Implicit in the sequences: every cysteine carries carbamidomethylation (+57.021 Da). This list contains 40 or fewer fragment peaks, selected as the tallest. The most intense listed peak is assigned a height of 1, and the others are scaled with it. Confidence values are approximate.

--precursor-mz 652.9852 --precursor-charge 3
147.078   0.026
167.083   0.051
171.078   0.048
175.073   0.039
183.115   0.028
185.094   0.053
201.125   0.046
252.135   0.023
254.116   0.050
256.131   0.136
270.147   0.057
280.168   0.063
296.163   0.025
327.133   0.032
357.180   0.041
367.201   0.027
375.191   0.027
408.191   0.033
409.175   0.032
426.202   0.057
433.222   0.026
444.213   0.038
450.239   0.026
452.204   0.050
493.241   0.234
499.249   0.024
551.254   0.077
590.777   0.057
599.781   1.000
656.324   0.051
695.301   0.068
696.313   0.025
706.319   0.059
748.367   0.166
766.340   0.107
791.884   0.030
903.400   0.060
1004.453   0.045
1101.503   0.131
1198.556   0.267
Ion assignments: y5 (493.241) | y7 (695.301) | y8 (766.340) | y9 (903.400) | y9++ (452.204) | y10 (1004.453) | y11 (1101.503) | y11++ (551.254) | y12 (1198.556) | y12++ (599.781) | y13++ (656.324) | y15++ (748.367) | y16++ (791.884) | b2 (175.073) | b4 (375.191) | y12-H2O++ (590.777) | b3-H2O (256.131) | b4-H2O (357.180) | b5-H2O (444.213) | a2 (147.078) | SP-H2O internal (167.083) | VT-H2O internal (183.115) | SP internal (185.094) | VT internal (201.125) | PPT internal (296.163) | PPTH internal (433.222)
Best match: SSVTSPSLPPTHASDSGSSR
Estimated confidence: almost certain, 99%
Other possibilities: -
Molecular formula: C79H129N25O33; Monoisotopic mass: 1955.9185 Da; Mass error: +7.8 ppm; Bonds covered: 11 of 19; Source protein: Toll/interleukin-1 receptor domain-containing adapter protein (TIRAP, P58753); Position in protein: 62-81; Taxon: Homo sapiens; Precursor neutral mass: 1955.934 Da

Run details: The sample was obtained from Homo sapiens. Dissociation method: HCD.